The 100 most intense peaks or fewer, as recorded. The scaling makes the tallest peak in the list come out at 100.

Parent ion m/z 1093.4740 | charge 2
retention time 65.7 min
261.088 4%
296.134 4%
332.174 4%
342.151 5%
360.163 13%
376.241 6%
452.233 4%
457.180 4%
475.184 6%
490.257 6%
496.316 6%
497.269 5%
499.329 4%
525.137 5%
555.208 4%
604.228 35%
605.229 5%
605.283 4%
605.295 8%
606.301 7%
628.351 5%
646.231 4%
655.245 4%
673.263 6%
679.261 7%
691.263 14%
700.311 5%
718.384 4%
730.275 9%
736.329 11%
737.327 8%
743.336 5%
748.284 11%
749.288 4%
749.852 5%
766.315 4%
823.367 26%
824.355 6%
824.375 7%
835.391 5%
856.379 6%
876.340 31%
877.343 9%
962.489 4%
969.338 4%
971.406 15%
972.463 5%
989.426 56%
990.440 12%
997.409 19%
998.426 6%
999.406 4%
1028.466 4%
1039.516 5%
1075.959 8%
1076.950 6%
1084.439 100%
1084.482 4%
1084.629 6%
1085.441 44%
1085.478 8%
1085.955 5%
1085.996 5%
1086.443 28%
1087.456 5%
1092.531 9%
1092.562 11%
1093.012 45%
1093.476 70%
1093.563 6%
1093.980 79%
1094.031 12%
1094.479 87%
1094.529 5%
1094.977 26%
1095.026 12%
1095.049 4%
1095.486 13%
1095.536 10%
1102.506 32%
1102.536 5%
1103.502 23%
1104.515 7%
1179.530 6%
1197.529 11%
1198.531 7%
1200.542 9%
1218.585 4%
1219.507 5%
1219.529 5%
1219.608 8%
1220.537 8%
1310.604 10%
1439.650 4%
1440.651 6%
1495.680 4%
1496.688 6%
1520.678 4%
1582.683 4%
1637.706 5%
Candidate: (fo)-MTVDESGQLISC(pam)SMDDTVR (fairly confident)
Formula: C86H144N24O36S3; Calculated mass: 2184.9337 Da; Share of listed intensity explained: 67%; Cleavages seen: 14 of 18; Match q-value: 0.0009; Residues whose order the peaks leave open: M1-T2, D16-R19
Fragment ions: 1084.439 (y9), 1094.479 (p(2+) 13C2), 1093.980 (p(2+) 13C), 1093.476 (p(2+)), 989.426 (b9), 1085.441 (y9 13C), 604.228 (b5), 1102.506 (b10), 876.340 (b8), 823.367 (y7), 1094.977 (p(2+) 13C3), 1103.502 (b10 13C), 997.409 (y8), 971.406 (b9-H2O), 691.263 (b6), 360.163 (b3), 1197.529 (y10), 736.329 (y6), 748.284 (b7), 1310.604 (y11), 877.343 (b8 13C), 730.275 (b7-H2O), 1085.478 (b10-NH3), 737.327 (y6 13C), 1198.531 (y10 13C), 824.375 (y7 13C), 1104.515 (b10 13C2), 1179.530 (y10-H2O), 475.184 (b4), 856.379 (y15(2+)), 490.257 (y4), 1496.688 (y13 13C), 673.263 (b6-H2O), 605.229 (b5 13C), 342.151 (b3-H2O), 605.283 (y5), 1495.680 (y13), 1084.482 (p-H2O(2+)), 457.180 (b4-H2O), 261.088 (b2), 749.288 (b7 13C)

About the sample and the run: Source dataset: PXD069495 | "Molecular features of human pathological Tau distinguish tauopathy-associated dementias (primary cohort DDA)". Material from Homo sapiens was analysed. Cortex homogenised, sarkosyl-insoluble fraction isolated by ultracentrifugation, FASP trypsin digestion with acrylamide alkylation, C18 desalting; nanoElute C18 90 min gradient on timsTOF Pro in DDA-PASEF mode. Conditions of this sample: material: cerebral cortex; clinical group: chronic traumatic encephalopathy; extract: sarkosyl-insoluble fraction. The protease here was trypsin. Instrument | timsTOF Pro.